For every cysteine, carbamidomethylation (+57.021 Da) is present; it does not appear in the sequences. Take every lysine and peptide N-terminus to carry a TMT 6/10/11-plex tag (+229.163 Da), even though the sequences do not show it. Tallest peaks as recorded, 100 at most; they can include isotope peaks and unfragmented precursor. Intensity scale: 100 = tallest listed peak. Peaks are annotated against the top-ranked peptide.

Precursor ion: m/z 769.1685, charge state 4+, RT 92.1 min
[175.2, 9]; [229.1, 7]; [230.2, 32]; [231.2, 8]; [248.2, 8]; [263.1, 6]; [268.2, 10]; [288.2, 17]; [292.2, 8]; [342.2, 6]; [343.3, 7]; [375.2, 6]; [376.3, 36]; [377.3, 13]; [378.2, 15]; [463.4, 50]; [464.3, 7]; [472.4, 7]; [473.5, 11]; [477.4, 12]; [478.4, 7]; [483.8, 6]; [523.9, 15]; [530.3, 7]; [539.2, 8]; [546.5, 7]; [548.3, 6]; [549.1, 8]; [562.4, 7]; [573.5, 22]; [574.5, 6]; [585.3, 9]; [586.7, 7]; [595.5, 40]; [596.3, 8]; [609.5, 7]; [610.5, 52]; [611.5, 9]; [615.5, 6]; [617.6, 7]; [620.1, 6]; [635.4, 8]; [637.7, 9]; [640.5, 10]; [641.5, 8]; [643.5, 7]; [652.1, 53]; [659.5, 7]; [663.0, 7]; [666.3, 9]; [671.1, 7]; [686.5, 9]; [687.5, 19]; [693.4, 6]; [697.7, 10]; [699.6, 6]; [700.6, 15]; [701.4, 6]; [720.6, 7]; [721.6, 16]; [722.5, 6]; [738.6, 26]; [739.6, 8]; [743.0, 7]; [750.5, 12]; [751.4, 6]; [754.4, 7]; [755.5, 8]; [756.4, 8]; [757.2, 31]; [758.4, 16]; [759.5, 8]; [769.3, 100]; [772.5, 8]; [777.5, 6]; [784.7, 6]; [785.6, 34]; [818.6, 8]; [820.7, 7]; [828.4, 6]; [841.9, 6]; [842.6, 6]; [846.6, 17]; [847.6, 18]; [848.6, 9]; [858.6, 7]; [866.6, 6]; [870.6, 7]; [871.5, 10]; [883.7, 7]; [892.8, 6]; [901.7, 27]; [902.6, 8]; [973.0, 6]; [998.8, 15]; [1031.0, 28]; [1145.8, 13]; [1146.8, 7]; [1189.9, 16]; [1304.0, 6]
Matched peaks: {"652.1": "b10++", "610.5": "y3", "463.4": "y2", "595.5": "b9++", "376.3": "y1", "785.6": "b13++", "757.2": "b12++", "1031.0": "b17++", "901.7": "y5", "738.6": "y4", "687.5": "b17+++", "700.6": "b11++", "377.3": "y1 M+1", "611.5": "y3 M+1", "739.6": "y4 M+1", "902.6": "y5 M+1", "464.3": "y2 M+1", "343.3": "b1"}
Best hit: IRPGGVHQDLPLGLM(+15.99)DDIYQFSK (very high, 99%)
Molecular formula: C133[13C]8H223N33[15N]2O39S
Mass error: -0.8 ppm
Share of listed intensity explained: 36%
Bonds covered: 12 of 22
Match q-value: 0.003
Precursor neutral mass: 3072.645 Da
Peptide ends: one end was not made by the enzyme
Order taken from the database: R2-D9, L14-D17

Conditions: Sampled organism(s): Homo sapiens. The digestion used trypsin. Acquisition: HCD on Orbitrap Fusion. MS2 resolution: low (0.5 m/z tolerance).